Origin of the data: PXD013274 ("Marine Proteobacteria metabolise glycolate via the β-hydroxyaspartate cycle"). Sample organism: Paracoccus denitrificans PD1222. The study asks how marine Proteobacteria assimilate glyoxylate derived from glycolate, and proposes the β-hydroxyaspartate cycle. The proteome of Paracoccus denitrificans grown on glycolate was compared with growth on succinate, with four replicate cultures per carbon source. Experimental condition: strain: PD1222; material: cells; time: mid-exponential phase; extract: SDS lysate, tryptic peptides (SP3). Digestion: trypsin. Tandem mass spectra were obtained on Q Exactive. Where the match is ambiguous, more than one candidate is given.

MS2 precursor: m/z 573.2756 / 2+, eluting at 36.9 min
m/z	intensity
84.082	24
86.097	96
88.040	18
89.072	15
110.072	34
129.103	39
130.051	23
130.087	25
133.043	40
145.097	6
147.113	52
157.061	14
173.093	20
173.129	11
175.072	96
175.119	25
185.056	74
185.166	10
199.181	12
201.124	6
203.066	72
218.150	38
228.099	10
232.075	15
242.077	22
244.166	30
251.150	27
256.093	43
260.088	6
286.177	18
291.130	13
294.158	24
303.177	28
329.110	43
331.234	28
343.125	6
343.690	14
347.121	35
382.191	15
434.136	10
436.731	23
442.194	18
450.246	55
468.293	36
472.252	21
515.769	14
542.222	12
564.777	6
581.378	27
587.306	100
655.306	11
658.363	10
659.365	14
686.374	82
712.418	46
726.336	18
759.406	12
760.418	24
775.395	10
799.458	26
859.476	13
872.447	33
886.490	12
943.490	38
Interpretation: DSAC(+57.02)MLHLAK
Chance of being right: 0.99
Modifications: carbamidomethylation on C4; Error: -0.2 ppm; Backbone bonds with an ion: 8 of 9; Protein: Sulfate adenylyltransferase subunit 2 (cysD, A1BAB5); Location: 49-58; Organism: Paracoccus denitrificans; Neutral mass: 1144.537 Da; Residues the ladder does not order: D1-S2
Fragment annotation:
84.082 imm(K-NH3)
86.097 imm(L/I)
88.040 a1
110.072 imm(H)
129.103 y1-H2O
130.087 y1-NH3
133.043 imm(C(cam))
147.113 y1
175.072 a2
185.056 b2-H2O
201.124 y2-NH3
203.066 b2
218.150 y2
232.075 int AC(+57.02)
251.150 int LH
256.093 b3-H2O
331.234 y3
382.191 int MLH
434.136 b4
436.731 y7(2+)
468.293 y4
472.252 y8(2+)
542.222 int C(+57.02)MLH
581.378 y5
712.418 y6
872.447 y7
943.490 y8